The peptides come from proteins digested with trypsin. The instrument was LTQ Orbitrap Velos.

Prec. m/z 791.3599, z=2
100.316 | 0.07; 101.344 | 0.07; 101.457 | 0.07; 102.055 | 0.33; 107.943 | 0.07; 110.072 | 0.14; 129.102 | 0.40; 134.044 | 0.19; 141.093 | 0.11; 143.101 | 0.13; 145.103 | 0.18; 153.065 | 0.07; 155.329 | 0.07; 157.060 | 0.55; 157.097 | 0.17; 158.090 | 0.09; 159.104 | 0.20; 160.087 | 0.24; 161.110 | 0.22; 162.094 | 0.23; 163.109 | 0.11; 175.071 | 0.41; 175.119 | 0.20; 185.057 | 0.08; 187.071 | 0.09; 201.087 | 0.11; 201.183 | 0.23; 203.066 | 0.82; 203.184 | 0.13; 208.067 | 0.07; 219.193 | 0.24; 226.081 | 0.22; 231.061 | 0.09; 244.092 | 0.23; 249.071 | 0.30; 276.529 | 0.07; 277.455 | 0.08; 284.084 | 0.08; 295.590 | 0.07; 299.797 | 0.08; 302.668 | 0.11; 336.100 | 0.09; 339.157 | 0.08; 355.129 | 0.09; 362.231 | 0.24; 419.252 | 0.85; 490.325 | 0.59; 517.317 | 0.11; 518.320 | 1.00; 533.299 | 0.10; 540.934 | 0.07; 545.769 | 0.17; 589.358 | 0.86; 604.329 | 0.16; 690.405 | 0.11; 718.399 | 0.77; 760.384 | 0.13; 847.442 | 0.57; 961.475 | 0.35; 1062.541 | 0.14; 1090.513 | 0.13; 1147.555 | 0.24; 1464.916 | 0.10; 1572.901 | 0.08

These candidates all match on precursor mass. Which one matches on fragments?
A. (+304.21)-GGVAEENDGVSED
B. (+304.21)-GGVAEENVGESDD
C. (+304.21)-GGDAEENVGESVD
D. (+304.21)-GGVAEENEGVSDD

The answer is D, (+304.21)-GGVAEENEGVSDD. Compare the matched b and y ions: 8 for A, 10 for B, 3 for C and 12 for D.

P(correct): 0.99
What each peak is: 102.055 [imm. E], 129.102 [int(GV-CO)], 134.044 [y1+], 157.097 [int(GV)], 175.071 [int(SD-CO)], 187.071 [int(EG)], 201.087 [int(AE)], 203.066 [int(SD)], 226.081 [int(EN-H2O)], 231.061 [y2-H2O+], 244.092 [int(EN)], 249.071 [y2+], 336.100 [y3+], 362.231 [b1+], 419.252 [b2+], 490.325 [a3+], 518.320 [b3+], 589.358 [b4+], 690.405 [a5+], 718.399 [b5+], 847.442 [b6+], 961.475 [b7+], 1090.513 [b8+], 1147.555 [b9+]